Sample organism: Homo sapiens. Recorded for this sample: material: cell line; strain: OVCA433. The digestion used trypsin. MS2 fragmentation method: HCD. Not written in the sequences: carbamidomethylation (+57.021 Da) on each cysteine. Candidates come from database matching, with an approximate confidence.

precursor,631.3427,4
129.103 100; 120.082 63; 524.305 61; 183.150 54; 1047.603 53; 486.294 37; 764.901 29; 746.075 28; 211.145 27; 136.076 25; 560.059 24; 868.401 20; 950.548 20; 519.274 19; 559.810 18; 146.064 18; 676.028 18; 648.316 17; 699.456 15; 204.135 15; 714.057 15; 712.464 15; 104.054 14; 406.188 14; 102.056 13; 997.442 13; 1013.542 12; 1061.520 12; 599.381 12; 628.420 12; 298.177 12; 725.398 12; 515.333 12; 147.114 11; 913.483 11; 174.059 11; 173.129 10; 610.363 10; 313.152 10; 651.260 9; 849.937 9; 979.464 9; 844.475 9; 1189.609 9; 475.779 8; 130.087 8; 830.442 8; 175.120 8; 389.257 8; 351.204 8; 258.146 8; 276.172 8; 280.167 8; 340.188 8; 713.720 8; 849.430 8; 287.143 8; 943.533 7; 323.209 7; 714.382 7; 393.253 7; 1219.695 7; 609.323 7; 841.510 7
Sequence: [Acetyl]-MLPLSIKDDEYKPPKFNLFGK
Confidence: high, 99%
Monoisotopic mass: 2521.3291 Da | Precursor mass error: +5.0 ppm | Share of listed intensity explained: 67% | Bond coverage: 12 of 20 | Source protein: Zinc transporter 7 (SLC30A7, Q8NEW0) | Position in protein: 1-21 | Precursor neutral mass: 2521.342 Da | Residues the ladder does not order: S5-I6, D8-K12, P14-K15, F16-L18
Peak identities:
129.103 100 y1-H2O; 120.082 63 immonium F; 524.305 61 y9++; 183.150 54 int(LP-CO); 1047.603 53 y9; 486.294 37 ?; 764.901 29 ?; 746.075 28 y19+++; 211.145 27 int(LP); 136.076 25 immonium Y; 560.059 24 y19++++ isotope; 868.401 20 ?; 950.548 20 y8; 519.274 19 b9-H2O++; 559.810 18 y19++++; 146.064 18 a1; 676.028 18 y17+++; 648.316 17 ?; 699.456 15 ?; 204.135 15 y2; 714.057 15 y18+++ isotope; 712.464 15 ?; 104.054 14 immonium M; 406.188 14 ?; 102.056 13 immonium E; 997.442 13 ?; 1013.542 12 y17++; 1061.520 12 ?; 599.381 12 ?; 628.420 12 ?; 298.177 12 int(PLS); 725.398 12 y6; 515.333 12 ?; 147.114 11 y1; 913.483 11 y15++; 174.059 11 b1; 173.129 10 ?; 610.363 10 ?; 313.152 10 ?; 651.260 9 ?; 849.937 9 y14++ isotope; 979.464 9 ?; 844.475 9 ?; 1189.609 9 ?; 475.779 8 y8++; 130.087 8 y1-NH3; 830.442 8 ?; 175.120 8 ?; 389.257 8 ?; 351.204 8 y3; 258.146 8 ?; 276.172 8 ?; 280.167 8 int(PLS-H2O); 340.188 8 ?; 713.720 8 y18+++; 849.430 8 y14++; 287.143 8 b2; 943.533 7 ?; 323.209 7 int(KPP); 714.382 7 ?; 393.253 7 ?; 1219.695 7 ?; 609.323 7 y15+++; 841.510 7 ?
Probably mixed in: FKLPTKNEFIPTNFEILPLEK [z=4] - b2 276.172, b3 389.257, y4 486.294, y5 599.381, y6 712.464, y7 841.510